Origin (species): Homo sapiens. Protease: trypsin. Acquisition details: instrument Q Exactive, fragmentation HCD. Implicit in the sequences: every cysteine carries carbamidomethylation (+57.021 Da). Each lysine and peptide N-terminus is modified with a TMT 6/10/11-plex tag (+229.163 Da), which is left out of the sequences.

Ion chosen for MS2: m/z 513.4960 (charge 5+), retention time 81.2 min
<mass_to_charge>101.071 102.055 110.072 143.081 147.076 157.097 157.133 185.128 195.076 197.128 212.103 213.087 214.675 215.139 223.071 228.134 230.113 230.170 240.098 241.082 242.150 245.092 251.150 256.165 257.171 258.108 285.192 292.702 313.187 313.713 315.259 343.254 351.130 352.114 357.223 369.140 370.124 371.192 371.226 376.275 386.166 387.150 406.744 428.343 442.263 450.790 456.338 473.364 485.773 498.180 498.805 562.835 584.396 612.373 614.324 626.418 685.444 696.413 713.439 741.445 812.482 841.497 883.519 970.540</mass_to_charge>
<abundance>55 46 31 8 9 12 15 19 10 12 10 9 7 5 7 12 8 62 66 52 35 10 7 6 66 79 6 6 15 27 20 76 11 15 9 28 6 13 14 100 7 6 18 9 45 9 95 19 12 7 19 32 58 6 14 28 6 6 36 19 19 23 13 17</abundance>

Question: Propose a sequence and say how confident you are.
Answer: LIQEQEQELVGALAADLHK, probability 0.99

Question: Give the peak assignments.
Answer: immonium Q (101.071), immonium E (102.055), immonium H (110.072), AA internal (143.081), VG internal (157.097), AL-28 internal (157.133), AL internal (185.128), VGA internal (228.134), QE-28 internal (230.113), tag ion (230.170), QE-18 internal (240.098), IQ internal (242.150), LH internal (251.150), ALA internal (256.165), y2^2 (257.171), QE internal (258.108), GALA internal (313.187), y3^2 (313.713), a1 (315.259), b1 (343.254), EQE-18 internal (369.140), IQE internal (371.192), y4^2 (371.226), y1 (376.275), QEQ internal (386.166), EQE internal (387.150), y5^2 (406.744), a2 (428.343), y6^2 (442.263), b2 (456.338), y7^2 (498.805), y9^2 (562.835), b3 (584.396), y10^2 (612.373), y3 (626.418), a4 (685.444), b4-17 (696.413), b4 (713.439), y4 (741.445), y5 (812.482), b5 (841.497), y6 (883.519), b6 (970.540)